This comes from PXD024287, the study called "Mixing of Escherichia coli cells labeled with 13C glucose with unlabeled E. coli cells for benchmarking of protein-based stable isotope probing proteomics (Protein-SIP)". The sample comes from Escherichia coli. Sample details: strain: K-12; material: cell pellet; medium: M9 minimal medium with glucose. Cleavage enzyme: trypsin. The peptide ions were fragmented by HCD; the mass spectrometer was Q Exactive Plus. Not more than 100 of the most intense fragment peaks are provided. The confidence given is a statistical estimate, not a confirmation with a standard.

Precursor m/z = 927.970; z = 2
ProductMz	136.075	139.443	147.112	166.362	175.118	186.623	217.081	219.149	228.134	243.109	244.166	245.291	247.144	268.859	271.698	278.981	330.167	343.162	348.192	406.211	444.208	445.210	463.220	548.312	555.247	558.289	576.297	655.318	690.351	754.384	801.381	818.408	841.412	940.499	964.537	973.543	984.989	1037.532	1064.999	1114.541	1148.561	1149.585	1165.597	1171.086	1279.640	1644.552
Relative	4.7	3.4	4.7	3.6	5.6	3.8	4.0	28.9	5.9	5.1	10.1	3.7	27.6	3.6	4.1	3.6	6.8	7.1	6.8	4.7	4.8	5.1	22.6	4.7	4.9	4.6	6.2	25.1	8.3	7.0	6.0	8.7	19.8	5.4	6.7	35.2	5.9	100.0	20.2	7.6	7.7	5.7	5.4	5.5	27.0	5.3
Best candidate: FVTDLNQPVSVYM(ox)TPK
Confidence: 99%
Next best: n/a
Molecular formula: C84H131N19O26S
Monoisotopic mass: 1853.9233 Da
Explained intensity: 81%
Taxon: Escherichia coli
Order not fixed by the main ion series: F1-V2, Y12-T14
Peaks accounted for:
136.075	imm. Y
147.112	y1
217.081	TD internal
219.149	a2
228.134	LN internal
243.109	NQ internal
244.166	y2
247.144	b2
330.167	TDL internal
343.162	DLN internal
348.192	b3
444.208	TDLN internal
445.210	b4-H2O
463.220	b4
548.312	a5
558.289	b5-H2O
576.297	b5
655.318	y5
690.351	b6
754.384	y6
801.381	b7-NH3
818.408	b7
841.412	y7
940.499	y8
973.543	y9-CH4SO
1037.532	y9
1148.561	y10-NH3
1165.597	y10
1279.640	y11